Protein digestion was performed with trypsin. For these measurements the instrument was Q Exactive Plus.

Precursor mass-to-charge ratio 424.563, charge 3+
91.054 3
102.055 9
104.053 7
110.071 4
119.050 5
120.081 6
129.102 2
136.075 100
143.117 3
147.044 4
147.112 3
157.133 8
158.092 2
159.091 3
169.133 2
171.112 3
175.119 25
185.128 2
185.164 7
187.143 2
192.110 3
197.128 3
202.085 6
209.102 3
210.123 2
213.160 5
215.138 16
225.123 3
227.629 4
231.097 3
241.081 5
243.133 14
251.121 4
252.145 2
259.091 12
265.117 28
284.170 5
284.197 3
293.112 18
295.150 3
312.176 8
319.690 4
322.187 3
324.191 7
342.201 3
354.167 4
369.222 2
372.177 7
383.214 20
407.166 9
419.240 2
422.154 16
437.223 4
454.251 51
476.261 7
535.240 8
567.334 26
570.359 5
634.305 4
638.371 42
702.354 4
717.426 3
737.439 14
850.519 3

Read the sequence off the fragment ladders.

Precursor neutral mass is 1270.667 Da (m/z 424.563, charge state 3+).

In the y series, reading runs from the C-terminus and begins at water plus a proton (19.018):
y1 175.119: +156.101 = R
y2 312.176: +137.057 = H
y3 383.214: +71.038 = A
y4 454.251: +71.037 = A
y5 567.334: +113.083 = L/I
y6 638.371: +71.037 = A
y7 737.439: +99.068 = V
y8 850.519: +113.080 = L/I
Last y -> MH+ (whole peptide): 421.16 = an unassigned stretch

b ladder (N-terminus first), start = proton (1.007):
b2 293.112: +292.105 = a gap, perhaps E + Y
b3 422.154: +129.042 = E
b4 535.240: +113.086 = L/I
b5 634.305: +99.065 = V

These singly charged ions give only part of the sequence: {292.105}ELVALAAHR. Mass does not tell L from I, so L stands for either.

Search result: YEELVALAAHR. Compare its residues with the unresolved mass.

YE accounts for the 292.105 gap (calc. 292.106).
Total: 1270.667 Da calculated, 1270.667 Da from the precursor.

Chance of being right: 0.99
Identified fragments:
- 102.06: Imm-E
- 110.07: Imm-H
- 136.08: Imm-Y
- 143.12: VA-CO internal
- 157.13: AL-CO internal
- 158.09: y1-NH3
- 171.11: VA internal
- 175.12: y1
- 185.13: AL internal
- 185.16: LV-CO internal
- 192.11: y3(2+)
- 209.10: AH internal
- 213.16: LV internal
- 215.14: EL-CO internal
- 225.12: EL-H2O internal
- 227.63: y4(2+)
- 231.10: EE-CO internal
- 241.08: EE-H2O internal
- 243.13: EL internal
- 259.09: EE internal
- 265.12: a2
- 284.17: y5(2+)
- 284.20: LVA internal
- 293.11: b2
- 295.15: y2-NH3
- 312.18: y2
- 319.69: y6(2+)
- 324.19: ELV-H2O internal
- 342.20: ELV internal
- 354.17: EEL-H2O internal
- 369.22: y7(2+)
- 372.18: EEL internal
- 383.21: y3
- 422.15: b3
- 437.22: y4-NH3
- 454.25: y4
- 535.24: b4
- 567.33: y5
- 634.31: b5
- 638.37: y6
- 737.44: y7
- 850.52: y8